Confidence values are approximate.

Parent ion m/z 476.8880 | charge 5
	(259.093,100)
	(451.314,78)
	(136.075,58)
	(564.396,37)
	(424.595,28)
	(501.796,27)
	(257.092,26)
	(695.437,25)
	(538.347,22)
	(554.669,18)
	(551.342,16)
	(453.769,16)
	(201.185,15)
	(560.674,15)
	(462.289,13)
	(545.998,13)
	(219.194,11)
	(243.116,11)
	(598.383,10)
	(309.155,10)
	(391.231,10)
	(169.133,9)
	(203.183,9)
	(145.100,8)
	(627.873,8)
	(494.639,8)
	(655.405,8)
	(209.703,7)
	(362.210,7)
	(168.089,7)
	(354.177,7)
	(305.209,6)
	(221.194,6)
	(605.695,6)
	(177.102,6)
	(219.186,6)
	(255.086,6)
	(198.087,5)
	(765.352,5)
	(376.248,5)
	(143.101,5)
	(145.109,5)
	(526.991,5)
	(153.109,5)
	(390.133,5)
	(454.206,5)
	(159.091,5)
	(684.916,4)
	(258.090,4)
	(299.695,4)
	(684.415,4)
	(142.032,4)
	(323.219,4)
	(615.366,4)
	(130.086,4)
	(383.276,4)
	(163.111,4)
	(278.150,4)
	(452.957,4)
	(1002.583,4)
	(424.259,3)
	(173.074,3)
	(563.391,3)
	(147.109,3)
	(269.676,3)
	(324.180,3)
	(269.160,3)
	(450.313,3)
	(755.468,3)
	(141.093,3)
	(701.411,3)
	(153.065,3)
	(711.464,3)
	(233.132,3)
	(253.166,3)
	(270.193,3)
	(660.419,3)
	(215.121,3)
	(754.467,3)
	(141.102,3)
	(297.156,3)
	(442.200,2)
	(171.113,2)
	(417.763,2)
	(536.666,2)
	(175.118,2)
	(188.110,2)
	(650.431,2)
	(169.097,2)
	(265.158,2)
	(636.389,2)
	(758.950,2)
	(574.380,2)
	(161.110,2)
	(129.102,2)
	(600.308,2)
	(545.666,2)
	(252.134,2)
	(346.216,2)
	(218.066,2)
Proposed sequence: [iTRAQ8plex]-ALRLEDLRIPPTYSK[iTRAQ8plex]
Match probability: 99%
Modified residues: an iTRAQ 8-plex tag on the N-terminus and an iTRAQ 8-plex tag on K15 | Molecular formula: C94[13C]14H182N28[15N]2O29 | Calculated mass: 2379.4099 Da | Intensity explained: 34% | Bonds covered: 10 of 14 | Precursor neutral mass: 2379.404 Da | Order not fixed by the main ion series: L2-R3, L4-D6, L7-R8
Assigned peaks:
| m/z | ion |
|---|---|
| 451.314 | y1+ |
| 538.347 | y2+ |
| 269.676 | y2++ |
| 701.411 | y3+ |
| 376.248 | b1+ |
| 323.219 | b3++ |
| 1002.583 | b6+ |
| 501.796 | b6++ |
| 636.389 | b8++ |
| 424.595 | b8+++ |
| 462.289 | b9+++ |
| 494.639 | b10+++ |
| 526.991 | b11+++ |
| 560.674 | b12+++ |
| 627.873 | b8-NH3++ |
| 684.415 | b9-NH3++ |
| 383.276 | int(LRL) |
| 136.075 | imm(Y) |
| 305.209 | tag ion |
| 684.916 | b9-NH3++ iso1 |

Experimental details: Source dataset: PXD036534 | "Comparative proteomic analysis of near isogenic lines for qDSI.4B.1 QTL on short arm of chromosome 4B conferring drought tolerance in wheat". Sample from Triticum aestivum. Sample conditions: strain: near-isogenic line pair qDSI.4B.1-8; material: flag leaf; time: 7 days after anthesis; fraction: 8. Enzyme used for proteolysis: trypsin. Instrument of acquisition: Q Exactive HF.